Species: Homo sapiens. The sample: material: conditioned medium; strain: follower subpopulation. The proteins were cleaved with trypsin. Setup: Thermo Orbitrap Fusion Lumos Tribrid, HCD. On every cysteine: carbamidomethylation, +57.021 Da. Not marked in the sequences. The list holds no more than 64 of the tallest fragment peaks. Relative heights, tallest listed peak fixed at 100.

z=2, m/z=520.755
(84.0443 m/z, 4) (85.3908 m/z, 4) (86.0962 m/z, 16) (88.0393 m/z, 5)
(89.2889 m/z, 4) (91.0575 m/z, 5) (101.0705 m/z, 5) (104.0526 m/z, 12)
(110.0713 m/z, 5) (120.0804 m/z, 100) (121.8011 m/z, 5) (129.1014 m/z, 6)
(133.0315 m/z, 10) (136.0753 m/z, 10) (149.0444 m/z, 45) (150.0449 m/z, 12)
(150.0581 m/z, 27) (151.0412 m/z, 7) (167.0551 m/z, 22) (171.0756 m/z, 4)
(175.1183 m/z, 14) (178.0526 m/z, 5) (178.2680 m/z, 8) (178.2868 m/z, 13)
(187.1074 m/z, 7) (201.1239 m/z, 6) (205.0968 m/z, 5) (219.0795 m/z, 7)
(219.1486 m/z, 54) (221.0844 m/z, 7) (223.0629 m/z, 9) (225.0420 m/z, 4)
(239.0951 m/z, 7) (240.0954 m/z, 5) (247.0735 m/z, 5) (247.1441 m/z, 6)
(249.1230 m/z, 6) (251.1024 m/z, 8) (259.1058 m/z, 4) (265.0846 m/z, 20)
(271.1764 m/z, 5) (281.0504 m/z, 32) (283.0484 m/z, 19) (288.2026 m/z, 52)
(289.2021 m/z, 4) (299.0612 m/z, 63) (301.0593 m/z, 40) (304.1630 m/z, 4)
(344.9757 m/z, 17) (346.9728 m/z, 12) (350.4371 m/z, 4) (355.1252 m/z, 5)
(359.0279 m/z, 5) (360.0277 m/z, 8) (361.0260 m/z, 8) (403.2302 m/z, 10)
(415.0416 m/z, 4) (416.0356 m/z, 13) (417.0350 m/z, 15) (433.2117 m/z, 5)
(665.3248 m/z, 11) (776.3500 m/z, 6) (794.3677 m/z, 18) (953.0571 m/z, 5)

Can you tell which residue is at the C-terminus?
Arginine, R.

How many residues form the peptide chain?
8 residues long.

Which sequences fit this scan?
FVEFDDLR (confidence 0.98)

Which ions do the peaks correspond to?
{"Imm-F": 120.0804, "a2": 219.1486, "y2": 288.2026, "y6": 794.3677, "Imm-L/I": 86.0962, "y1": 175.1183, "y5": 665.3248, "y3": 403.2302, "y6-H2O": 776.3500, "b2": 247.1441, "y2-NH3": 271.1764, "Imm-D": 88.0393, "Imm-E-H2O": 84.0443}

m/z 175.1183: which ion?
Identity of m/z 175.1183: y1 - the last residue (R), charge 1+.

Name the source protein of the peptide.
Serine/arginine-rich splicing factor 4 (SRSF4, Q08170), residues 39 to 46.

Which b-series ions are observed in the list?
b2.